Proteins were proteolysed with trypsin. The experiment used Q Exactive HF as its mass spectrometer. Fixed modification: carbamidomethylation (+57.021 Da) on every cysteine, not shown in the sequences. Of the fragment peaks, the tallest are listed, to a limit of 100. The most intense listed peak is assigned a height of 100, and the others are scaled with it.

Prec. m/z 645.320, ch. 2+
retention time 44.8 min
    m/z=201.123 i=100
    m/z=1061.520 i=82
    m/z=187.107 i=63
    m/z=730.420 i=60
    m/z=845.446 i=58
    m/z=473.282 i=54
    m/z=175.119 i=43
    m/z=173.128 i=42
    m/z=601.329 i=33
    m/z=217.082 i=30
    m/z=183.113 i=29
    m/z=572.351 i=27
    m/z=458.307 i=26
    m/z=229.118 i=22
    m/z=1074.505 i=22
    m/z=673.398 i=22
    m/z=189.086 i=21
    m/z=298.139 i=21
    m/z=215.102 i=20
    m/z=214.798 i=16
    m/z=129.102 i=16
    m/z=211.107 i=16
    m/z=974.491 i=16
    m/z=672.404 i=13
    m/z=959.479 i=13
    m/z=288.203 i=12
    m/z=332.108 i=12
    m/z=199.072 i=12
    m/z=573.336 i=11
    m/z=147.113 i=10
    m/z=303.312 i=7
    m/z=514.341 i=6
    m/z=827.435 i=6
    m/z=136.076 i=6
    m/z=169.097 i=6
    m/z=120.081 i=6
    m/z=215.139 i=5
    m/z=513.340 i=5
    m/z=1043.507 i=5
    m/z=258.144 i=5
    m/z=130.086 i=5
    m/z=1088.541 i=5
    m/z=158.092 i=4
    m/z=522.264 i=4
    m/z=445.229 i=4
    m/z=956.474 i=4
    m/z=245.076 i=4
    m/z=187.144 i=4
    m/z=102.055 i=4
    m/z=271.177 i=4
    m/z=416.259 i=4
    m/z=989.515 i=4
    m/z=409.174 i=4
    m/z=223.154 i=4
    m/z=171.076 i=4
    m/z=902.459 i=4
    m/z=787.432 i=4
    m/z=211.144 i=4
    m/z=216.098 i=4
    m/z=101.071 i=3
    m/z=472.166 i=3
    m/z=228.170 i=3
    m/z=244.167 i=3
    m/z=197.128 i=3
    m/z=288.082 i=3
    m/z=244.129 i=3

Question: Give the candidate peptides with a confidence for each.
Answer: EVSEDGTVGQIR
Chance of being right: 99%

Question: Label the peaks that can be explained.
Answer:
a2 201.123
y10 1061.520
int(VS) 187.107
y7 730.420
y8 845.446
y4 473.282
y1 175.119
int(SE) 217.082
y5 572.351
b2 229.118
y6 673.398
int(SE-CO) 189.086
b3-H2O 298.139
b2-H2O 211.107
y9 974.491
y2 288.203
int(SED) 332.108
int(SE-H2O) 199.072
y8-H2O 827.435
int(VS-H2O) 169.097
y10-H2O 1043.507
int(GTV) 258.144
y1-NH3 158.092
y10-H2O 2+ 522.264
y9-H2O 956.474
int(ED) 245.076
a1 102.055
y2-NH3 271.177
y3 416.259
Imm-Q 101.071

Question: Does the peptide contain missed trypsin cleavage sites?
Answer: None.